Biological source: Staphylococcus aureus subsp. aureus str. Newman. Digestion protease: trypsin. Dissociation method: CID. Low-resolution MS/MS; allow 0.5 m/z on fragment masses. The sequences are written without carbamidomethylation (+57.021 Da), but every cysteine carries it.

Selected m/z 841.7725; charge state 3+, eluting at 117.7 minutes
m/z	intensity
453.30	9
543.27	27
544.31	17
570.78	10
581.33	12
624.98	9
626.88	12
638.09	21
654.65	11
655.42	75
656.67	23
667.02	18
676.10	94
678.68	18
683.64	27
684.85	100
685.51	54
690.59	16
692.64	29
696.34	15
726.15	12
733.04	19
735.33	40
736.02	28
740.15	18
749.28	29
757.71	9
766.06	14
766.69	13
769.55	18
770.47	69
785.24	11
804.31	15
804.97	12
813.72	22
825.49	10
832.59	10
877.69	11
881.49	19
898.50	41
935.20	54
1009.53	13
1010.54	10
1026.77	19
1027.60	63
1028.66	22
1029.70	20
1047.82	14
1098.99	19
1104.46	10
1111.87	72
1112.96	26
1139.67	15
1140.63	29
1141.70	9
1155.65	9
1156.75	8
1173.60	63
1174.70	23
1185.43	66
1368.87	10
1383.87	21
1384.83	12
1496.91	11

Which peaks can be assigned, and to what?
655.42 [y5] | 770.47 [y6] | 898.50 [y7] | 1027.60 [y8] | 1140.63 [y9] | 676.10 [y11²⁺] | 1173.60 [b10] | 1383.87 [b12] | 692.64 [b12²⁺] | 1496.91 [b13] | 813.72 [b14²⁺] | 877.69 [b15²⁺] | 935.20 [b16²⁺] | 1047.82 [b18²⁺] | 1111.87 [b19²⁺] | 1185.43 [b20²⁺] | 881.49 [y7-NH3] | 1155.65 [b10-H2O] | 683.64 [b12-H2O²⁺] | 740.15 [b13-H2O²⁺] | 749.28 [b13²⁺ or y12²⁺] | 1028.66 [y8 13C] | 1141.70 [y9 13C] | 1174.70 [b10 13C] | 1384.83 [b12 13C]

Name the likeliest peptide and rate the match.
ISVPIHYDTFPLIEQDPQQFK[+8.0142]
Estimated confidence: confident
Other candidates: none